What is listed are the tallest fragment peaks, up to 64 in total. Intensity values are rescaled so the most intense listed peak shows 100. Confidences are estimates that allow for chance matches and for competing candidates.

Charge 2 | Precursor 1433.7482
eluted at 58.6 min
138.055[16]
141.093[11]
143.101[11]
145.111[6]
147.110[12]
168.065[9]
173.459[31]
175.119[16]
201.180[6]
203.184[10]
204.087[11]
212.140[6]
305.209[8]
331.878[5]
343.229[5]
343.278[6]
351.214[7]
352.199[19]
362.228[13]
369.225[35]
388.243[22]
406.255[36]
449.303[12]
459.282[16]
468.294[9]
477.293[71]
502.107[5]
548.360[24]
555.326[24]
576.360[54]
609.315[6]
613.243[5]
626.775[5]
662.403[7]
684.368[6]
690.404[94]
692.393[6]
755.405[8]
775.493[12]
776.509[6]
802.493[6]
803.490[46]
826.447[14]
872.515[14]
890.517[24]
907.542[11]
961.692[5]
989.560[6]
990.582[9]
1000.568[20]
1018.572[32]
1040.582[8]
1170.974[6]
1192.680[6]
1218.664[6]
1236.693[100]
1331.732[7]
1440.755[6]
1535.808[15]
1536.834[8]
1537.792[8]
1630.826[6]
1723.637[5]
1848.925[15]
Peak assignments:
175.119	y1
369.225	y3
468.294	y4
555.326	y5
684.368	y6
755.405	y7
826.447	y8
1040.582	y10
1236.693	y12
1535.808	y15
1848.925	y18
406.255	b1
477.293	b2
576.360	b3
690.404	b4
803.490	b5
890.517	b6
1018.572	b7
1331.732	b10
1630.826	b13
351.214	y3-H2O
352.199	y3-NH3
1218.664	y12-H2O
459.282	b2-H2O
872.515	b6-H2O
1000.568	b7-H2O
449.303	a2
548.360	a3
775.493	a5
613.243	int(PSEPSD)
Leading candidate: [iTRAQ8plex]-TAVNISQPSEPSDPVTIAAESVPPR
ID confidence: high, 99%
Explained intensity: 72%; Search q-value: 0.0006; Precursor neutral mass: 2865.482 Da

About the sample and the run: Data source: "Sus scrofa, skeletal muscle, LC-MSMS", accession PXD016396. The biological source of the sample is Sus scrofa domesticus. Sample conditions: run type: fraction series; strain: Duroc x Landrace x Large White crossbred; material: longissimus dorsi skeletal muscle; multiplexed diets: control (1.31% lysine), lysine deficiency (0.83% lysine), lysine rescue, pooled reference; fraction: 14. Digestion of the proteins employed trypsin. Instrument: Orbitrap Fusion, HCD.